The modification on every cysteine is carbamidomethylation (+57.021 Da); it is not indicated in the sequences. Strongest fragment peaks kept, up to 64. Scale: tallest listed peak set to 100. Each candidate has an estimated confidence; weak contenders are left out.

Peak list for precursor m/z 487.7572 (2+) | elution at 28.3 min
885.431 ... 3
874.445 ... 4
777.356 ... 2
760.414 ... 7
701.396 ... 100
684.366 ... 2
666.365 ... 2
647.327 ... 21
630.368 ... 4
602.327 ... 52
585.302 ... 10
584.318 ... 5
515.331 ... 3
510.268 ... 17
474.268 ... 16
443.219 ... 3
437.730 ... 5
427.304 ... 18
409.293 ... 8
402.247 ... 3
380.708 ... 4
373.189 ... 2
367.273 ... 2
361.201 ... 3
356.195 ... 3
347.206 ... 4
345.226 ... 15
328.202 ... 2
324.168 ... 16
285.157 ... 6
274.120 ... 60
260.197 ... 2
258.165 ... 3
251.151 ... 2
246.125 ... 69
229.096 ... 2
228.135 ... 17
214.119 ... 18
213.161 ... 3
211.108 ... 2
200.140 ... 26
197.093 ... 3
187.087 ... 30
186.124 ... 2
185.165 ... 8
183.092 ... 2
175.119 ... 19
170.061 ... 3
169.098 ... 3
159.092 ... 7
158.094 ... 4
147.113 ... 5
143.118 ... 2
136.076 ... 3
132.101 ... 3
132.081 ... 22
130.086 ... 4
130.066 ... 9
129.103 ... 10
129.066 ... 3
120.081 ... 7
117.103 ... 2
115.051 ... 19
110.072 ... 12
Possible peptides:
#1 SWVQEGLR, 99%
Formula: C43H67N13O13 | Theoretical neutral mass: 973.4981 Da | Mass error: +1.8 ppm | Explained intensity: 56% | Bond coverage: 5 of 7 | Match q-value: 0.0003 | Neutral mass: 973.500 Da
Peak assignments:
  158.094 y1-NH3
  159.092 Imm-W
  175.119 y1
  200.140 internal-VQ-CO
  228.135 internal-VQ
  246.125 a2
  274.120 b2
  328.202 y3-NH3
  345.226 y3
  373.189 b3
  474.268 y4
  584.318 y5-H2O
  585.302 y5-NH3
  602.327 y5
  684.366 y6-NH3
  701.396 y6

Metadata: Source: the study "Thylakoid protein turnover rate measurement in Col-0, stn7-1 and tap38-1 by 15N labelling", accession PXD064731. The biological source of the sample is Arabidopsis thaliana. The sample: strain: Col-0; genotype: wild type; treatment: 15N metabolic labelling. The peptides result from digestion with trypsin. Tandem mass spectra were obtained on Orbitrap Exploris 240 by means of HCD fragmentation.